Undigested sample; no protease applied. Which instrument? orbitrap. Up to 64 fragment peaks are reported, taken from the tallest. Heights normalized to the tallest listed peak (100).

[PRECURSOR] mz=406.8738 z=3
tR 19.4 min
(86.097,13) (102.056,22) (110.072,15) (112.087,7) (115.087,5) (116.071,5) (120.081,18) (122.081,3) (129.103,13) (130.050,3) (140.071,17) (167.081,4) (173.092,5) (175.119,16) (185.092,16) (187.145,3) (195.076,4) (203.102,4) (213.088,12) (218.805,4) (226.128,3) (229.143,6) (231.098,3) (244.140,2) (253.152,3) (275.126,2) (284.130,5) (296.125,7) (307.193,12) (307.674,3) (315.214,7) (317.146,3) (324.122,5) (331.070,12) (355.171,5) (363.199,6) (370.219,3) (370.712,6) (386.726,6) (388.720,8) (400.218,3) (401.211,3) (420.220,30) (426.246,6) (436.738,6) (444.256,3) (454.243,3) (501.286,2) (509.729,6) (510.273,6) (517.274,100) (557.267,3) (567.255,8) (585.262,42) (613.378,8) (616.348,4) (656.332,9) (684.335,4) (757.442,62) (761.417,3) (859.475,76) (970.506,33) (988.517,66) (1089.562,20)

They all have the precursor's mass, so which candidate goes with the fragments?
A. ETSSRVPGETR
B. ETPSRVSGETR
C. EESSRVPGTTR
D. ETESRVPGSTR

ETESRVPGSTR, choice D.

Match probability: 0.99
Explained peaks:
y1: 175.119
y3: 363.199
y4: 420.220
y5: 517.274
y6: 616.348
y7++: 386.726
y8: 859.475
y9: 988.517
y10: 1089.562
b2: 231.098
y9-H2O: 970.506
b2-H2O: 213.088
b5-H2O: 585.262
b6-H2O: 684.335
a1: 102.056
a2: 203.102
int(SR-H2O): 226.128
int(SR): 244.140
imm. R-NH3: 112.087